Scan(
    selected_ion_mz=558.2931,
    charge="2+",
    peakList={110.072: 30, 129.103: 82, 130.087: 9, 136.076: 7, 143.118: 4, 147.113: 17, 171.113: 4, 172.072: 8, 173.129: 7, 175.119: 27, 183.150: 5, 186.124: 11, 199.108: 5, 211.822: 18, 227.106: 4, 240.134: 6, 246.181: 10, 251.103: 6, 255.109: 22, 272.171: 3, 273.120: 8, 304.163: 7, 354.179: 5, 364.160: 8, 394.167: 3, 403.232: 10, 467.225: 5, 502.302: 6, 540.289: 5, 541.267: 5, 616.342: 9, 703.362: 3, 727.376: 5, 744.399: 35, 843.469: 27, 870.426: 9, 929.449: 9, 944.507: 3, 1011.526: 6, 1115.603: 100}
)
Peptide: NGTVQNVVER [secure]
Modifications: none
Molecular formula: C45H78N16O17
Calculated mass: 1114.5731 Da
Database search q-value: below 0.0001
Species: Bacillus subtilis
Neutral mass: 1114.572 Da
Order taken from the database: N1-G2
Peaks accounted for: y6 at 744.399 | y7 at 843.469 | y1 at 175.119 | b3-H2O at 255.109 | y3 at 403.232 | y5 at 616.342 | b3 at 273.120 | b2 at 172.072 | y2 at 304.163 | y4 at 502.302 | y6-NH3 at 727.376 | b4-H2O at 354.179 | y8 at 944.507

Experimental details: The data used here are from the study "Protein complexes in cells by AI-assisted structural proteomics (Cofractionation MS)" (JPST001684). Sample source (organism): Bacillus subtilis subsp. subtilis str. 168. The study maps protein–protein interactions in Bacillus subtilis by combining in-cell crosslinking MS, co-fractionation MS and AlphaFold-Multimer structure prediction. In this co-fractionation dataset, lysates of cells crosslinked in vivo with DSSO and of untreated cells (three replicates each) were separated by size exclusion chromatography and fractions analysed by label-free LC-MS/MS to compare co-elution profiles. Sample conditions: strain: 168. The peptides result from digestion with trypsin. The instrument in this experiment was Q Exactive.